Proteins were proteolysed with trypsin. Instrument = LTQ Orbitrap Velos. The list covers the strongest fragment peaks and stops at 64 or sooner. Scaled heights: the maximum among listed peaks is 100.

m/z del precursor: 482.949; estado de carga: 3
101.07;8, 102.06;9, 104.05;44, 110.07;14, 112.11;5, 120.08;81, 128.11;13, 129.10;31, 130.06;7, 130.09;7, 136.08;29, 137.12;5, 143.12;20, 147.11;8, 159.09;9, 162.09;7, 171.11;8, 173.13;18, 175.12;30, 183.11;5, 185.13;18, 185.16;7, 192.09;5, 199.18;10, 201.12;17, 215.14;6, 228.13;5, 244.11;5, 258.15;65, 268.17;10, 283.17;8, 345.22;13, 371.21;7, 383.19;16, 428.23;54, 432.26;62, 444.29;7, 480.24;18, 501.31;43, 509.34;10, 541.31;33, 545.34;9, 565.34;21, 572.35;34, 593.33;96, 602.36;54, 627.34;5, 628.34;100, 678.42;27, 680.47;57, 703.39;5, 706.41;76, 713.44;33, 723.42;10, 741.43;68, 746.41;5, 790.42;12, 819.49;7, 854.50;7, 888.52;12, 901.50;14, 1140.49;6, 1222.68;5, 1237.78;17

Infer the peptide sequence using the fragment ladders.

The 3+ precursor at m/z 482.949 corresponds to a neutral mass of 1445.825 Da.

y series, read from the C-terminus, beginning at water plus a proton (19.018):
y1 185.13: +166.11 = R(+10.01)
y2 371.21: +186.08 = W
y3 428.23: +57.02 = G
y4 541.31: +113.08 = L/I
y5 628.34: +87.03 = S
y6 741.43: +113.09 = L/I
y7 854.50: +113.07 = L/I
The whole peptide (MH+) lies 592.33 above the last y ion, matching a gap, not read here

b ladder from the N-terminus, baseline proton = 1.007:
b ion 268.17: +267.16 = a gap, not read here
b ion 383.19: +115.02 = D
b ion 480.24: +97.05 = P
b ion 593.33: +113.09 = L/I
b ion 706.41: +113.08 = L/I
b ion 819.49: +113.08 = L/I

Reading, N- to C-terminus: [gap 267.16]DPLLLSLGWR[+10.0083] (unresolved stretches are given as masses). I and L are not distinguished.

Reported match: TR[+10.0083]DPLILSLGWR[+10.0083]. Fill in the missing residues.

TR[+10.0083] weighs 267.157, for the gap of 267.16.
The whole peptide comes to 1445.826 Da, against 1445.825 measured.

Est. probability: 0.99
Peaks accounted for: y5 628.34; b5 593.33; b6 706.41; y6 741.43; int(SLG) 258.15; y3 428.23; y4 541.31; a6 678.42; a5 565.34; int(LG-28) 143.12; b4 480.24; int(LS-28) 173.13; y1 185.13; int(LS) 201.12; b3 383.19; b8-18 888.52; b2 268.17; y6-18 723.42; W immonium 159.09; int(LG) 171.11; y2 371.21; b7 819.49; y7 854.50; int(GW) 244.11; int(LS-18) 183.11